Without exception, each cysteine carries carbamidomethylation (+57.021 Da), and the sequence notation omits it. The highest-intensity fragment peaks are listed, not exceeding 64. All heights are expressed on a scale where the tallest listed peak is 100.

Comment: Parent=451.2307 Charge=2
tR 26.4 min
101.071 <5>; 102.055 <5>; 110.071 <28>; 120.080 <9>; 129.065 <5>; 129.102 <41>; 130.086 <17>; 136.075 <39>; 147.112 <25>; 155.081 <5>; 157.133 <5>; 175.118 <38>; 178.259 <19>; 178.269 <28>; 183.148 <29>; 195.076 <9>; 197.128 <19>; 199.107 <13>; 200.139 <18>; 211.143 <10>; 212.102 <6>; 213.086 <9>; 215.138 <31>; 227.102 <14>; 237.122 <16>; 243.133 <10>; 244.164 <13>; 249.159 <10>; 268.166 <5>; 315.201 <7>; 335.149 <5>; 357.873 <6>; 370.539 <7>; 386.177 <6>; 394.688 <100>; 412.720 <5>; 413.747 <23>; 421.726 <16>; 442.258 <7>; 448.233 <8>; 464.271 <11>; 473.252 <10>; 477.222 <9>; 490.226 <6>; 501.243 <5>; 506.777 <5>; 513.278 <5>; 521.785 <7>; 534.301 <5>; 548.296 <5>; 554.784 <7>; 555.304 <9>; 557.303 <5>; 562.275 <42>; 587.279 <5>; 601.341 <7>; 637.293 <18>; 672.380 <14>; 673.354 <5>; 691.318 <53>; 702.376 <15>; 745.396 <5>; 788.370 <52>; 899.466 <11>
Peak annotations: 175.118 = y1 +R, 335.149 = y2 +C, 448.233 = y3 +I, 562.275 = y4 +N, 691.318 = y5 +E, 788.370 = y6 +P, 394.688 = y6 2+, 211.143 = b2 +IP, 386.177 = y6-NH3 2+, 183.148 = a2, 102.055 = E immonium
Call: IPENICR [99%]
Modified residues: only the fixed ones
Chemical formula: C37H64N12O12S
Cleavages seen: 6 of 6
Protein: Leucine-rich PPR motif-containing protein, mitochondrial (LRPPRC, A0A096N260)
Precursor neutral mass: 900.447 Da
Order not fixed by the main ion series: none

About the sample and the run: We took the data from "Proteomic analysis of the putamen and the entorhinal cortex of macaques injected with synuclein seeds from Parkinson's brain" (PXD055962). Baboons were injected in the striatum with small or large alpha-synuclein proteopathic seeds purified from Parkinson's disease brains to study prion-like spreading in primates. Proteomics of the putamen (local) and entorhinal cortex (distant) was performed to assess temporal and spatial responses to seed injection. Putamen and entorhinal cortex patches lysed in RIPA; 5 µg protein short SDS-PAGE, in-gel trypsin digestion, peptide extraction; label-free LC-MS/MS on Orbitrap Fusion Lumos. Recorded for this sample: organism: Papio (baboon). Proteins were subjected to digestion with trypsin. How were the spectra acquired? On Orbitrap Fusion Lumos, using HCD.